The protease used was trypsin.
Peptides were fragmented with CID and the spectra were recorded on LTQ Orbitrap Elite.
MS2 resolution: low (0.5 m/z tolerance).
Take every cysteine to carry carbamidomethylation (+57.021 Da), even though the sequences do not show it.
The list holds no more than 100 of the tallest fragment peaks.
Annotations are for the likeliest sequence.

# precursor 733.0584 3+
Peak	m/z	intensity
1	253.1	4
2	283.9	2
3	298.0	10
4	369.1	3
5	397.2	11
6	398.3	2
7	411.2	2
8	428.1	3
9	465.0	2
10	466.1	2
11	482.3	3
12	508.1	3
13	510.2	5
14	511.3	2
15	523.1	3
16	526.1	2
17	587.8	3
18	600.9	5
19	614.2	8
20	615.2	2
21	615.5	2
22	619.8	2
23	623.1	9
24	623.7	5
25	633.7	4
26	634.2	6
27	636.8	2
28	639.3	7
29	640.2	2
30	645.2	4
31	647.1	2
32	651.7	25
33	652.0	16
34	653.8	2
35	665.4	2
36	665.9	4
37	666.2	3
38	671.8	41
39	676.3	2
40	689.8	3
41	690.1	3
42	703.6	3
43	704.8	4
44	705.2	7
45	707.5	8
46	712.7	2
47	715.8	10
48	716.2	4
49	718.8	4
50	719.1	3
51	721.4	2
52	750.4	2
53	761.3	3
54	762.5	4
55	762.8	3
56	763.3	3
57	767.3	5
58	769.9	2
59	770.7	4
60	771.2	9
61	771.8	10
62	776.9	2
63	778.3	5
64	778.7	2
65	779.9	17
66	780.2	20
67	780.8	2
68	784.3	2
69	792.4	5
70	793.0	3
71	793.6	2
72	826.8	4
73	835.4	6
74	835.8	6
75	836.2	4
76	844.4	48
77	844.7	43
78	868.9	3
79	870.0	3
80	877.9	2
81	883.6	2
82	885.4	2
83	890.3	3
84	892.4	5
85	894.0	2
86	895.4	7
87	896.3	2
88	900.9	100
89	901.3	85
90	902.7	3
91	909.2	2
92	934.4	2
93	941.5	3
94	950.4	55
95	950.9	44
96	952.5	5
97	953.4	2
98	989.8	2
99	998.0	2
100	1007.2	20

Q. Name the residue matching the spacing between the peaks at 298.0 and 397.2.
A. A gap of 99.2 fits valine (V), residue mass 99.1.

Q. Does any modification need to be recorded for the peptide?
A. None to report.

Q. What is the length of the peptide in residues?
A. 20 residues.

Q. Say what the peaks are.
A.
* 428.1 = y4
* 761.3 = y7
* 623.1 = y11++
* 651.7 = y12++
* 715.8 = y13++
* 780.2 = y14++
* 844.4 = y15++
* 900.9 = y16++
* 950.4 = y17++
* 1007.2 = y18++
* 671.8 = y18+++
* 298.0 = b3
* 397.2 = b4
* 510.2 = b5
* 639.3 = b6
* 767.3 = b7
* 895.4 = b8
* 952.5 = b9
* 645.2 = b12++
* 411.2 = y4-NH3
* 750.4 = b7-NH3
* 771.2 = y14-NH3++ or y14-H2O++
* 398.3 = b4 isotope
* 511.3 = b5 isotope
* 640.2 = b6 isotope
* 896.3 = b8 isotope
* 953.4 = b9 isotope

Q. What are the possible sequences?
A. ALLVLEQQGAEHFFGEPALK
How sure: firm, 99%

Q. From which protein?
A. Helicase HerA-like C-terminal domain-containing protein (GGI64_006182, A0A7Z0E650, Rhizobium leguminosarum), residues 194 to 213 (other genes whose proteins hold it: 20).

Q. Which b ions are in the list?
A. b3, b4, b5, b6, b7, b8, b9 and b12.